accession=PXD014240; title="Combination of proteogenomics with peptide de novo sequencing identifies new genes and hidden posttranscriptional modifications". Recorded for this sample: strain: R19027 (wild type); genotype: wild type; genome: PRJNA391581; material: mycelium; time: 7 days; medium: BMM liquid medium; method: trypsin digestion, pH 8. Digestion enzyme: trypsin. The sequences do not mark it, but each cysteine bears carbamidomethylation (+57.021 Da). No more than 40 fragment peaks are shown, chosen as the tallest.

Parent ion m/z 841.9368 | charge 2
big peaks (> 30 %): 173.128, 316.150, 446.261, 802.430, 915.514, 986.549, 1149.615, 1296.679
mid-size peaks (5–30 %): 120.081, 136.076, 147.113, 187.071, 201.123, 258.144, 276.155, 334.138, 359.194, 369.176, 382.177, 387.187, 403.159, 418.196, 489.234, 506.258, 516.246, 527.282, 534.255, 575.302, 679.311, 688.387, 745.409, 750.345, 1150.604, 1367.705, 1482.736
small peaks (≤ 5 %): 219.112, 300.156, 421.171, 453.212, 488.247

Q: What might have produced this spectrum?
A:
1) SLDAFYALGGLEGLEK 0.99

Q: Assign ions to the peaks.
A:
y1 +K: 147.113
y2 +E: 276.155
y4 +GL: 446.261
y5 +E: 575.302
y6 +L: 688.387
y7 +G: 745.409
y8 +G: 802.430
y9 +L: 915.514
y10 +A: 986.549
y11 +Y: 1149.615
y12 +F: 1296.679
y14 +DA: 1482.736
b2 +SL: 201.123
b3 +D: 316.150
b4 +A: 387.187
b5 +F: 534.255
y2-18: 258.144
b4-18: 369.176
b5-18: 516.246
b6-18: 679.311
b7-18: 750.345
a2: 173.128
a4: 359.194
a5: 506.258
internal DA: 187.071
internal AF: 219.112
internal LDA: 300.156
internal DAF: 334.138
internal AFY: 382.177
internal AFYA: 453.212
immonium F: 120.081
immonium Y: 136.076

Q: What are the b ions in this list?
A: b2, b3, b4 and b5.

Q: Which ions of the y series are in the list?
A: y1, y2, y4, y5, y6, y7, y8, y9, y10, y11, y12 and y14.